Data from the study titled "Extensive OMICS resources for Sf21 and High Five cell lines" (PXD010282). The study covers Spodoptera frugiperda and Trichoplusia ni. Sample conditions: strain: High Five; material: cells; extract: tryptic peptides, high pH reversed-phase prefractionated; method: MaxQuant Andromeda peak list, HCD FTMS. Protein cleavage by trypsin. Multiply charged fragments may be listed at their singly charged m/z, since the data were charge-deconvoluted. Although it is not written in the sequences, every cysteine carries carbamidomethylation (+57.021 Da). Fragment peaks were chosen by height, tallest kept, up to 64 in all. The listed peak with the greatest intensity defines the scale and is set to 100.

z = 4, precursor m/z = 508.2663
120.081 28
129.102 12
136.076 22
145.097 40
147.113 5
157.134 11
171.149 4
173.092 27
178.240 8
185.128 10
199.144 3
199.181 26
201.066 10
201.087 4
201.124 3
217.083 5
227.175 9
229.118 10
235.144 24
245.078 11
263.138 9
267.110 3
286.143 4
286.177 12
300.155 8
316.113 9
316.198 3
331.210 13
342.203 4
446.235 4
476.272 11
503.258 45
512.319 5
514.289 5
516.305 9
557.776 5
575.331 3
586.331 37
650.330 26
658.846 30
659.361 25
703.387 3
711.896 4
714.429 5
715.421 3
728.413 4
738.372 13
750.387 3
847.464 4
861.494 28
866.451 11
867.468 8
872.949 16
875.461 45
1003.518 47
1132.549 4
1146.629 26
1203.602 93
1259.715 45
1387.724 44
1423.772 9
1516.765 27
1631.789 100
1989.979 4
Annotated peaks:
y1 147.113
y4 476.272
y6 738.372
y8 1003.518
y10 1203.602
y11^2 658.846
y12 1387.724
y13 1516.765
y14 1631.789
y15^2 872.949
b2 173.092
b3 286.177
b5 514.289
y1-H2O 129.102
y9-H2O^2 557.776
y11-NH3^2 650.330
a2 145.097
internal AL-CO 157.134
internal AL 185.128
internal LL-CO 199.181
internal EA 201.087
internal SL 201.124
internal ES 217.083
internal LL 227.175
internal LD 229.118
internal DE 245.078
internal EH 267.110
internal DEA 316.113
internal LLD 342.203
Imm-F 120.081
Peptide call: TALLDEAIAEHKFDESLK - 99%
Modifications: none; Precursor mass error: -0.3 ppm; Cleavages seen: 11 of 17; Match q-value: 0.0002; Organism: Trichoplusia ni; Residues whose order the peaks leave open: T1-A2, A9-E10, H11-K12, F13-D14, E15-L17